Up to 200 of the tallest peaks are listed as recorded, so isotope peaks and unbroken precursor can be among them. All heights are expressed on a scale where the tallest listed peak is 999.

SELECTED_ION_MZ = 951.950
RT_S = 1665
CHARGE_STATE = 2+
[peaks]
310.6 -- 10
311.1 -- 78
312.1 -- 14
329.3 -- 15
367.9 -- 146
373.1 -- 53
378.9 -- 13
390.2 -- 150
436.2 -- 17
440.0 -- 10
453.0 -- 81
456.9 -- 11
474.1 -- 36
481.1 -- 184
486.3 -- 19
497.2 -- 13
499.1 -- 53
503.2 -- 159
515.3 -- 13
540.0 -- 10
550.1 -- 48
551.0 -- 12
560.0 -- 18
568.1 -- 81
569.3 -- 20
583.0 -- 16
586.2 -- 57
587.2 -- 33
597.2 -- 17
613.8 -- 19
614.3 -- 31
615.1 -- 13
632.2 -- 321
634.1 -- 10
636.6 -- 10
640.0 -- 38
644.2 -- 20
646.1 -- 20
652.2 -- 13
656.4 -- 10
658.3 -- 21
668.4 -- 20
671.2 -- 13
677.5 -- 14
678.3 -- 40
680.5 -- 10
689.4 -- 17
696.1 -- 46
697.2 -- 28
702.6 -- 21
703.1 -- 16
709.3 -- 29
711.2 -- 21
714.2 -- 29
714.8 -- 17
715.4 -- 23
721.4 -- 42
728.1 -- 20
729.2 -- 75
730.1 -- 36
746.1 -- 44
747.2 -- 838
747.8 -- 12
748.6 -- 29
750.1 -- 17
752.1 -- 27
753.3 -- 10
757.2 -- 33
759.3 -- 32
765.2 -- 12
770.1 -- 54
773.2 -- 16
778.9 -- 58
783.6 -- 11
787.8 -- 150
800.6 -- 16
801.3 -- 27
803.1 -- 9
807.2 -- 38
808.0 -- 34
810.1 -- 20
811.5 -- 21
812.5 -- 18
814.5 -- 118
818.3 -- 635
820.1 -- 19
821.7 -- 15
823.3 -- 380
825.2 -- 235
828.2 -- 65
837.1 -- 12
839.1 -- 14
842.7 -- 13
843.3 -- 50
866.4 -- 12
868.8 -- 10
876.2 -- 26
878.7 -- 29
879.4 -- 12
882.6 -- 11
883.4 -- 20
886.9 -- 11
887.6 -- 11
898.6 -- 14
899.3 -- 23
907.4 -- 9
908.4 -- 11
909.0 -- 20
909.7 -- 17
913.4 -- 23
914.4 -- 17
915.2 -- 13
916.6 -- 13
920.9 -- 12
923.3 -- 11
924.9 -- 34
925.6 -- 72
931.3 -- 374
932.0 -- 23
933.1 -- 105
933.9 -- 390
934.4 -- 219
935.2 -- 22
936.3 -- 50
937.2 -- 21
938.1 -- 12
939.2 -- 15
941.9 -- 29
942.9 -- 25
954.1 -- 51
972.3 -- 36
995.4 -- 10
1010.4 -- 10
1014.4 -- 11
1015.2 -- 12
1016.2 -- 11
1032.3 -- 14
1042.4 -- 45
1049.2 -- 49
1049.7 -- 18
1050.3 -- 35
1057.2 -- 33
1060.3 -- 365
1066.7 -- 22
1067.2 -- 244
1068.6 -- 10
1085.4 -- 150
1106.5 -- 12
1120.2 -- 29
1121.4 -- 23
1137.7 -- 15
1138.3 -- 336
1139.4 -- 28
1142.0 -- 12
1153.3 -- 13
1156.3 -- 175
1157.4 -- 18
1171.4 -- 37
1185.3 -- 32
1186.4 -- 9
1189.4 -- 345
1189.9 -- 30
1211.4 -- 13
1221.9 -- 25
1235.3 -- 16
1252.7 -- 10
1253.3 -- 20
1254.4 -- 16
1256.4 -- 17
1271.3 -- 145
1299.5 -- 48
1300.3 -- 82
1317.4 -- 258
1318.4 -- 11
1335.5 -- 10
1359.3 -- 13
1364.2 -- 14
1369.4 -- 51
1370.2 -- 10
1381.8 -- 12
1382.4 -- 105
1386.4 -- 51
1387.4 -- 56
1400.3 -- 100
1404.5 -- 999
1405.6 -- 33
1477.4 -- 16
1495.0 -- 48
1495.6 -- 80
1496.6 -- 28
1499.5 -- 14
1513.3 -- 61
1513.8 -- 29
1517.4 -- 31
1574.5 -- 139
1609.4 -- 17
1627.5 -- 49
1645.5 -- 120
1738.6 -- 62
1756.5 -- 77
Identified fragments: 311.1 b3-H2O; 367.9 b4-H2O; 390.2 y3; 481.1 b5-H2O; 499.1 b5; 503.2 y4; 568.1 b6-H2O; 569.3 b6-H2O 13C; 632.2 y5; 696.1 b7-H2O; 714.2 b7; 729.2 y6-H2O; 747.2 y6; 787.8 y14 2+; 801.3 y7-NH3; 814.5 y15-H2O 2+; 818.3 y7; 823.3 y15 2+; 825.2 b8-H2O; 843.3 b8; 913.4 y8-H2O; 914.4 y8-H2O 13C; 931.3 y8; 972.3 b9; 1042.4 y9-H2O; 1060.3 y9; 1067.2 b10-H2O; 1085.4 b10; 1138.3 b11-H2O; 1156.3 b11; 1157.4 b11 13C; 1171.4 y10-H2O; 1189.4 y10; 1271.3 b12; 1299.5 y11-H2O; 1300.3 y11-NH3; 1317.4 y11; 1318.4 y11 13C; 1382.4 b13-H2O; 1386.4 y12-H2O; 1387.4 y12-NH3; 1400.3 b13; 1404.5 y12; 1405.6 y12 13C; 1495.6 b14-H2O; 1574.5 y14; 1645.5 y15; 1738.6 b16-H2O
Hits: {"EQAGLSQEELADELNEK": 0.99}
Monoisotopic mass: 1901.8854 Da | Cleavages seen: 12 of 16 | Source protein: Cro/C1 family transcription regulator (VNG_1029C, Q9HQS3) | Location: 98-114 | Residues whose order the peaks leave open: E1-Q2, G4-L5, N15-K17

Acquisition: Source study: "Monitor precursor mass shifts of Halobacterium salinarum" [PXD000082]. Species in the dataset: Halobacterium salinarum and Homo sapiens. Conditions of this sample: strain: NRC-1; material: gas vesicle-depleted cell lysate; medium: complex Halobacterium medium with trace metals (CM+). Digest: trypsin. Acquisition details: instrument LTQ Orbitrap, fragmentation CID. Fragment m/z values are accurate only to about 0.5.